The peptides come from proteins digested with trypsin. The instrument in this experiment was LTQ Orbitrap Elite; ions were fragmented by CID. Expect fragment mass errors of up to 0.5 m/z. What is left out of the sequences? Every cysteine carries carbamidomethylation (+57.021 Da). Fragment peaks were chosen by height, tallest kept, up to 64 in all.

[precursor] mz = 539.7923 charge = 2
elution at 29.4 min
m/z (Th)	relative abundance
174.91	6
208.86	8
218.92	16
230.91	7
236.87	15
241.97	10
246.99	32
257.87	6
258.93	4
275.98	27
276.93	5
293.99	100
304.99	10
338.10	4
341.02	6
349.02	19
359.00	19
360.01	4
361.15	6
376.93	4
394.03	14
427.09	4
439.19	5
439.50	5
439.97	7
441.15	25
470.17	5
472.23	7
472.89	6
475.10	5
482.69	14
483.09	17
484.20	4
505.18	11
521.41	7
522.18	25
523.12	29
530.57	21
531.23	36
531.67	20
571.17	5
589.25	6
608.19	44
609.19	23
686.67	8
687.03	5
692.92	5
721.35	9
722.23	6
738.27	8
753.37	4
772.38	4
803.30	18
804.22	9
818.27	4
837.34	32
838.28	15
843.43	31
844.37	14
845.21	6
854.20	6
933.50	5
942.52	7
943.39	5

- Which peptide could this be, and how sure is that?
  IKVEFADEK
Conf.: 95%
Next best: nothing close

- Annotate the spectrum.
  [(241.97, "b2"), (275.98, "y2"), (304.99, "y5(2+)"), (341.02, "b3"), (470.17, "b4"), (483.09, "y8(2+)"), (530.57, "precursor-H2O(2+)"), (589.25, "a5"), (738.27, "y6"), (803.30, "b7"), (804.22, "b7 13C"), (837.34, "y7"), (838.28, "y7 13C")]

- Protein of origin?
  Protein ndvB (A4A59_07090, A0A154IR84, Rhizobium leguminosarum), residues 1628 to 1636 (shared; other genes: 18).